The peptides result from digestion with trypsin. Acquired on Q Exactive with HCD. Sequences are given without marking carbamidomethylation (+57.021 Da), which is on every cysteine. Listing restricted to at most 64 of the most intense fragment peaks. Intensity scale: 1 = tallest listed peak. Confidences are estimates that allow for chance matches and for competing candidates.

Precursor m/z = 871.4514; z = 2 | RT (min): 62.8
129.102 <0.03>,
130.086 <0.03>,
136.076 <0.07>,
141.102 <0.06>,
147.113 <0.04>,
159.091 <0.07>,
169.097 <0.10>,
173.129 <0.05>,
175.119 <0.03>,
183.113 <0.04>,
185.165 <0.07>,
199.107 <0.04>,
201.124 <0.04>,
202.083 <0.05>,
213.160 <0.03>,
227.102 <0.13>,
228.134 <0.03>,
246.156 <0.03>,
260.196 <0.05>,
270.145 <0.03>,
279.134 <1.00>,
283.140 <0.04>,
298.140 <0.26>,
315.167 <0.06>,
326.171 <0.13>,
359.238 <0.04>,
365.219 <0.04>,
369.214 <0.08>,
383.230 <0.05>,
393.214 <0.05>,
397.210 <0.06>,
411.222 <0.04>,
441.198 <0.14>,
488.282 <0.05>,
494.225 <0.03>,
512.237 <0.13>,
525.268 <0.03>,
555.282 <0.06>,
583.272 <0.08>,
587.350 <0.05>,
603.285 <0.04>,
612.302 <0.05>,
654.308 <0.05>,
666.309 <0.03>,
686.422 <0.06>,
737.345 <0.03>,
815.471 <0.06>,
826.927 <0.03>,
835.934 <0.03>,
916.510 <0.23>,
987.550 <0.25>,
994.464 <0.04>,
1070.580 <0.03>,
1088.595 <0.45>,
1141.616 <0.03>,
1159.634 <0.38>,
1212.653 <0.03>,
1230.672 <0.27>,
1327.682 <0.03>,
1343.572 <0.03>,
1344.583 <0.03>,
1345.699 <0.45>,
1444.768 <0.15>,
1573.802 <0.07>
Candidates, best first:
* APEVDAATATEVVELAR [99%]
PTMs: none | Elemental formula: C74H124N20O28 | Precursor error: -0.7 ppm | Cleavages seen: 16 of 16
Peaks accounted for: 141.102 [a2] | 169.097 [b2] | 175.119 [y1] | 199.107 [int PE-CO] | 227.102 [int PE] | 246.156 [y2] | 270.145 [a3] | 298.140 [b3] | 315.167 [int AATA] | 326.171 [int PEV] | 359.238 [y3] | 369.214 [a4] | 397.210 [b4] | 441.198 [int PEVD] | 488.282 [y4] | 494.225 [b5-H2O] | 512.237 [b5] | 555.282 [a6] | 583.272 [b6] | 587.350 [y5] | 654.308 [b7] | 686.422 [y6] | 737.345 [b8-H2O] | 815.471 [y7] | 826.927 [y16-H2O++] | 835.934 [y16++] | 916.510 [y8] | 987.550 [y9] | 1070.580 [y10-H2O] | 1088.595 [y10] | 1141.616 [y11-H2O] | 1159.634 [y11] | 1212.653 [y12-H2O] | 1230.672 [y12] | 1327.682 [y13-H2O] | 1345.699 [y13] | 1444.768 [y14] | 1573.802 [y15]